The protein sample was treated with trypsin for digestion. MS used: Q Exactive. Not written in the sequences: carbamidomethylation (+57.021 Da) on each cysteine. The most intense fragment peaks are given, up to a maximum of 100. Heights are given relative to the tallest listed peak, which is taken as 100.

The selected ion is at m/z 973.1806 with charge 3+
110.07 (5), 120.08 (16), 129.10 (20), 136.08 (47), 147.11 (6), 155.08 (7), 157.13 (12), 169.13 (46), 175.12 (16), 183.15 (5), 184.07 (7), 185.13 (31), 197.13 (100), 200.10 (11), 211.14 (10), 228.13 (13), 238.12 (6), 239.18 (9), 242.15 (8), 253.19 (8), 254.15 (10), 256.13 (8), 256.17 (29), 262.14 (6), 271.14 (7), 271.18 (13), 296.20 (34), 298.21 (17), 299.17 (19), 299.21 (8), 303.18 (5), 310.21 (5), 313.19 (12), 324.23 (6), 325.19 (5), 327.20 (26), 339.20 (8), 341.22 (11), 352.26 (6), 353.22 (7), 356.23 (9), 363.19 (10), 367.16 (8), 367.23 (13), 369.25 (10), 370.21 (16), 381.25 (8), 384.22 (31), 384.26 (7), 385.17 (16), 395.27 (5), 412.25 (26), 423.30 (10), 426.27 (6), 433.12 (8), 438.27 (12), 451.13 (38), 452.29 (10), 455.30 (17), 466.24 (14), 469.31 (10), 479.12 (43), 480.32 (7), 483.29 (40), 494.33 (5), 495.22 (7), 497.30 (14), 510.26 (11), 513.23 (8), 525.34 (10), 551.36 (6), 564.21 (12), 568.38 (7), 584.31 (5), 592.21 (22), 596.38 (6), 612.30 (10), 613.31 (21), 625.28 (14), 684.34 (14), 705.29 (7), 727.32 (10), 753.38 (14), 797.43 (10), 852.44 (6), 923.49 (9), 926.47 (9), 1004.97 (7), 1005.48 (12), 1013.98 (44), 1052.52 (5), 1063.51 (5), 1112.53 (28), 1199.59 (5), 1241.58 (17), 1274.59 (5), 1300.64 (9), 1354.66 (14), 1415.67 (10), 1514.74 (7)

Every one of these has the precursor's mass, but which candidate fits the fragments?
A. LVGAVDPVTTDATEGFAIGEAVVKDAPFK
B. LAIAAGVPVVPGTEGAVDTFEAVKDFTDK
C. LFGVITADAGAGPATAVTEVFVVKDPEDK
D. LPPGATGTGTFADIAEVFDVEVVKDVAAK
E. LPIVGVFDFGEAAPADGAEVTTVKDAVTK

B.

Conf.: confident, 99%
What each peak is: 147.11 [y1] | 262.14 [y2] | 363.19 [y3] | 510.26 [y4] | 625.28 [y5] | 753.38 [y6] | 852.44 [y7] | 923.49 [y8] | 1052.52 [y9] | 1199.59 [y10] | 1300.64 [y11] | 1415.67 [y12] | 1514.74 [y13] | 1013.98 [y19 2+] | 1063.51 [y20 2+] | 185.13 [b2] | 298.21 [b3] | 369.25 [b4] | 497.30 [b6] | 596.38 [b7] | 129.10 [y1-H2O] | 1004.97 [y19-H2O 2+] | 1005.48 [y19-NH3 2+] | 157.13 [a2] | 469.31 [a6] | 568.38 [a7] | 200.10 [AAG internal] | 228.13 [AGV internal] | 238.12 [PGT-H2O internal] | 254.15 [GVP internal] | 256.13 [PGT internal] | 256.17 [AIA internal] | 296.20 [VPV internal] | 299.17 [AAGV internal] | 299.21 [AVK internal] | 313.19 [IAAG internal] | 325.19 [AGVP internal] | 327.20 [AIAA internal] | 353.22 [GVPV internal] | 385.17 [PGTE internal] | 395.27 [VPVV internal] | 513.23 [PGTEGA internal] | 120.08 [Imm-F]